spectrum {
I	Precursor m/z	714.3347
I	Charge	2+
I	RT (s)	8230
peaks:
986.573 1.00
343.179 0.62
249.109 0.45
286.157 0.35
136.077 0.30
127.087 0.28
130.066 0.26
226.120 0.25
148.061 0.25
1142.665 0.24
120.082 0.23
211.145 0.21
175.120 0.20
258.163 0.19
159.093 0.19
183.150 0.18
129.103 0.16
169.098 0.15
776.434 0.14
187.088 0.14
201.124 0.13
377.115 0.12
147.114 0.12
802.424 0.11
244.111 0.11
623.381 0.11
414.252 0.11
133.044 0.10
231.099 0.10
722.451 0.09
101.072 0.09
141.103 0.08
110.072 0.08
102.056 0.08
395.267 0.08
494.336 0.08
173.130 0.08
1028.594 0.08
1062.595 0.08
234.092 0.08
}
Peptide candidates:
1. C(+57.02)TDLWTDIFEK: 0.60
Neutral mass: 1426.655 Da
Ion assignments: 120.082: immonium F, 159.093: immonium W, 129.103: y1-H2O, 377.115: b3, 147.114: y1, 133.044: a1, 102.056: immonium E, 234.092: a2

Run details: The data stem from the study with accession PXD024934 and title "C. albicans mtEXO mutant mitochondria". Source species: Candida albicans. Conditions of this sample: material: isolated mitochondria; extract: FASP trypsin digest. The digest was prepared with trypsin. Precursors were fragmented using HCD; instrument: LTQ Orbitrap Elite.